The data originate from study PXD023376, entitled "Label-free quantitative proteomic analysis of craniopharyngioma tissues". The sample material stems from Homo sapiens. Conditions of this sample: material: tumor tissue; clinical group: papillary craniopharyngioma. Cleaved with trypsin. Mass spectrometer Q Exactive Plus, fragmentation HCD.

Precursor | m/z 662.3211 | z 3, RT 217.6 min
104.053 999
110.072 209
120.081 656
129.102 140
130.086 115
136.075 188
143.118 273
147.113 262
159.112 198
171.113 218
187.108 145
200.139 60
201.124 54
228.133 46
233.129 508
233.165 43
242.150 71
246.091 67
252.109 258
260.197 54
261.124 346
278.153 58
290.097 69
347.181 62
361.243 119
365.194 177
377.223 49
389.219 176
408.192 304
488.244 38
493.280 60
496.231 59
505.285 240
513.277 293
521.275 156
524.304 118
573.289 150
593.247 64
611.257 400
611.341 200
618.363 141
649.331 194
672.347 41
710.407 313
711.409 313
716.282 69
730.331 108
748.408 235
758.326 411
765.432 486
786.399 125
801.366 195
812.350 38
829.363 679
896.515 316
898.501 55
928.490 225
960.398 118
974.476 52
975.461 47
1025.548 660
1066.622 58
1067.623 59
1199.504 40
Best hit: HNIMDFAMPYFIQVMK (almost certain)
Mods: none | Monoisotopic mass: 1983.9409 Da | Precursor mass error: +0.3 ppm | Bond coverage: 14 of 15 | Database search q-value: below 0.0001 | Protein match: Clathrin heavy chain 1 (CLTC, Q00610) | Location: 1589-1604 | Species: Homo sapiens | Measured neutral mass: 1983.941 Da | Order not shown by the fragments: H1-N2
Ion assignments:
104.05: immonium M
829.36: b7
1025.55: y8
120.08: immonium F
765.43: y6
758.33: b6
611.26: b5
261.12: y2-NH3
408.19: int. PYF
513.28: y8(2+)
147.11: y1
252.11: b2
505.29: y4
748.41: y6-NH3
928.49: y7
110.07: immonium H
801.37: a7
649.33: int. PYFIQ
136.08: immonium Y
365.19: b3
389.22: int. FIQ
521.28: int. PYFI
618.36: y5
129.10: y1-H2O
960.40: b8
130.09: y1-NH3
730.33: a6
242.15: int. IQ
593.25: b5-H2O
347.18: b3-H2O
200.14: int. NI-CO
496.23: b4
278.15: y2
377.22: y3
228.13: int. NI
812.35: b7-NH3
488.24: y4-NH3
Further peaks fit a co-eluting peptide: VASSDLVNMGISVVSYTLK (3+), giving b2 171.11, y2 260.20, y3 361.24, y4 524.30, b6 573.29, y5 611.34, y6 710.41, b8 786.40